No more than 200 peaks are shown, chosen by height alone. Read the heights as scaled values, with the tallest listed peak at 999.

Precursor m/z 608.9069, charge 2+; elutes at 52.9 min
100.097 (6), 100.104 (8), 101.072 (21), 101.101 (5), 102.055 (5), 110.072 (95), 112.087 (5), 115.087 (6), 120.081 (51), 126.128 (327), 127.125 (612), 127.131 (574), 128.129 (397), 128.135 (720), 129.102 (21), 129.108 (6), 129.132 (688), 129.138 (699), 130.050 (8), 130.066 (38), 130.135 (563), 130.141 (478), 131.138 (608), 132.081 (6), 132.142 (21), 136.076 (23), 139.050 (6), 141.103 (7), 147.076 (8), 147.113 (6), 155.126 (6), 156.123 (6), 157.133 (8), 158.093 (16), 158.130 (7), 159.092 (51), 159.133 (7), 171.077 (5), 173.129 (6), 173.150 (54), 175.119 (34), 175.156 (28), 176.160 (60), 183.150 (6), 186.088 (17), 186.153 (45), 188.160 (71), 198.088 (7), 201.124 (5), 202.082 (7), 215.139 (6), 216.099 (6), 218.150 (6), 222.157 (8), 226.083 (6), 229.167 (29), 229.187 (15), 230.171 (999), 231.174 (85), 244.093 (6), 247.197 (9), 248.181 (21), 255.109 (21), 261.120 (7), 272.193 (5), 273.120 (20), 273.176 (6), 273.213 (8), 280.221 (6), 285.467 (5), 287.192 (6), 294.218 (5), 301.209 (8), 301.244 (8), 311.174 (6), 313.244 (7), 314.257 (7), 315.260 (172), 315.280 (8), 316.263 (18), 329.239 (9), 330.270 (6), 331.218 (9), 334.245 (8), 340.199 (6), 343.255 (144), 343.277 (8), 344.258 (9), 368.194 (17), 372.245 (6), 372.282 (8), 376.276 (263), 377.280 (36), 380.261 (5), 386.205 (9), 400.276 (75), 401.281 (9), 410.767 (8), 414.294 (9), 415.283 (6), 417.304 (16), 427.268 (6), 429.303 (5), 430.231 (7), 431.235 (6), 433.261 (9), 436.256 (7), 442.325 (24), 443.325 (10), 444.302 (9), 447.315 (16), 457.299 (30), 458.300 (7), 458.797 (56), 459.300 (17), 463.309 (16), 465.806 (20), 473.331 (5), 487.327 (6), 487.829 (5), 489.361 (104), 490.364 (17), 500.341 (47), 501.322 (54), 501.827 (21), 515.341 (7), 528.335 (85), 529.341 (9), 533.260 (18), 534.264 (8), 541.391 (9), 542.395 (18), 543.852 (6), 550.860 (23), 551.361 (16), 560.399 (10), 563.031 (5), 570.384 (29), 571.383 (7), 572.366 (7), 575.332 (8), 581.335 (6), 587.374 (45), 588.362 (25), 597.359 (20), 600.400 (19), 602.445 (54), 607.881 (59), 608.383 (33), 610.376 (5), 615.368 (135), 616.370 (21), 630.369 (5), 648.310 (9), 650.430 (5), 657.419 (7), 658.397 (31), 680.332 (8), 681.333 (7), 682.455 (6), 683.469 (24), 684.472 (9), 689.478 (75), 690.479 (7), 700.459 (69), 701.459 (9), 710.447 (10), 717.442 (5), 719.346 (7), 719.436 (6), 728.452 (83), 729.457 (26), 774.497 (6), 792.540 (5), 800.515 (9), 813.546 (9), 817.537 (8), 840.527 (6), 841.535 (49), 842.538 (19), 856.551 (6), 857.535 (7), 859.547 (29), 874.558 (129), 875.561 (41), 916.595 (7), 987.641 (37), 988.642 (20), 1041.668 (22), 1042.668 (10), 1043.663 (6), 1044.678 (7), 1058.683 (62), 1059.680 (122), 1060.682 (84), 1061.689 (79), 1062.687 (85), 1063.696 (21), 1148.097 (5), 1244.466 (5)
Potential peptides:
  (+229.16)-IGQSLLK(+229.16), high
Theoretical neutral mass: 1215.7957 Da; Explained intensity: 78%; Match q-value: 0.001; Observed mass: 1215.799 Da; Order not shown by the fragments: none
Labelled peaks:
ion	m/z
whole tag	230.17
reporter ion	128.14
reporter ion	129.14
reporter ion	129.13
reporter ion	127.13
reporter ion	131.14
reporter ion	127.13
reporter ion	130.14
reporter ion	130.14
reporter ion	128.13
reporter ion	126.13
y1	376.28
a1	315.26
b1	343.26
b4	615.37
y6	874.56
y2	489.36
whole tag 13C	231.17
b3	528.34
b5	728.45
b2	400.28
y4	689.48
a5	700.46
y3	602.45
b6	841.54
a3	500.34
a4	587.37
y6 13C	875.56
y1 13C	377.28
b5 13C	729.46
b4 13C	616.37
reporter ion 13C	132.14
int(GQS-18)	255.11
imm(Q)	101.07
int(GQS)	273.12
b4-18	597.36
b6 13C	842.54
a1 13C	316.26
y2 13C	490.36
b5-18	710.45
int(GQSL)	386.21
b2 13C	401.28
b3 13C	529.34
a5 13C	701.46
b1 13C	344.26
y5-17	800.52
a6	813.55
a2	372.28
y5	817.54
y4 13C	690.48
y6-17	857.54
y6-18	856.55

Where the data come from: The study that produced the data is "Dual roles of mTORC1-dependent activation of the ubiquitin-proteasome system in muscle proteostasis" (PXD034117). Sample organism: Mus musculus. Recorded for this sample: material: skeletal muscle. Proteins were subjected to digestion with trypsin. These spectra were measured on Q Exactive HF.